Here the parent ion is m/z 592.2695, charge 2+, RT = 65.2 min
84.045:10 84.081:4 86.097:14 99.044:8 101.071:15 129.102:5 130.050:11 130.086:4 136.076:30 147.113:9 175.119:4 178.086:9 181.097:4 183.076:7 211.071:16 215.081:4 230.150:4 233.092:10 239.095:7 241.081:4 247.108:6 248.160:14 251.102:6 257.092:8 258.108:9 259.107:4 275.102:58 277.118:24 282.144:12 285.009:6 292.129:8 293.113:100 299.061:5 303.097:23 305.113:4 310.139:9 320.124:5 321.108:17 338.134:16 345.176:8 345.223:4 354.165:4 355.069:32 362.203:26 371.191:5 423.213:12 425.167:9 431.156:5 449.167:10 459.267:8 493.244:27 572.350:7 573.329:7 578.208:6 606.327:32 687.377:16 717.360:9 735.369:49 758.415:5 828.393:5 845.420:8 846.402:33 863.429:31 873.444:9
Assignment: (ac)-DYQELMNTK (99%)
PTMs: acetylation on the N-terminus | Formula: C50H78N12O19S | Precursor error: +1.5 ppm | Intensity explained: 61% | Protein: Keratin, type II cytoskeletal 1 (KRT1, P04264) | Location: 464-472
Fragment matches:
84.045 10 imm(E-H2O)
84.081 4 imm(K-NH3)
86.097 14 imm(L/I)
99.044 8 ?
101.071 15 imm(Q)
129.102 5 y1-H2O
130.050 11 a1
130.086 4 y1-NH3
136.076 30 imm(Y)
147.113 9 y1
175.119 4 ?
178.086 9 ?
181.097 4 ?
183.076 7 ?
211.071 16 ?
215.081 4 ?
230.150 4 y2-H2O
233.092 10 ?
239.095 7 ?
241.081 4 ?
247.108 6 ?
248.160 14 y2
251.102 6 ?
257.092 8 ?
258.108 9 int QE
259.107 4 ?
275.102 58 ?
277.118 24 ?
282.144 12 ?
285.009 6 ?
292.129 8 int YQ
293.113 100 a2
299.061 5 ?
303.097 23 b2-H2O
305.113 4 ?
310.139 9 ?
320.124 5 ?
321.108 17 b2
338.134 16 ?
345.176 8 y3-NH3
345.223 4 ?
354.165 4 ?
355.069 32 ?
362.203 26 y3
371.191 5 int QEL
423.213 12 y7-H2O 2+
425.167 9 ?
431.156 5 b3-H2O
449.167 10 b3
459.267 8 ?
493.244 27 y4
572.350 7 ?
573.329 7 ?
578.208 6 b4
606.327 32 y5
687.377 16 ?
717.360 9 y6-H2O
735.369 49 y6
758.415 5 ?
828.393 5 ?
845.420 8 y7-H2O
846.402 33 y7-NH3
863.429 31 y7
873.444 9 ?

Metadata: The material is from Homo sapiens. The sample: strain: A549; material: cells; treatment: TNF-alpha; extract: FLAG-TNF receptor complex pull-down, in-gel digestion; method: SILAC labelling; fraction: 5. Protease used: trypsin. How were the ions fragmented? By HCD.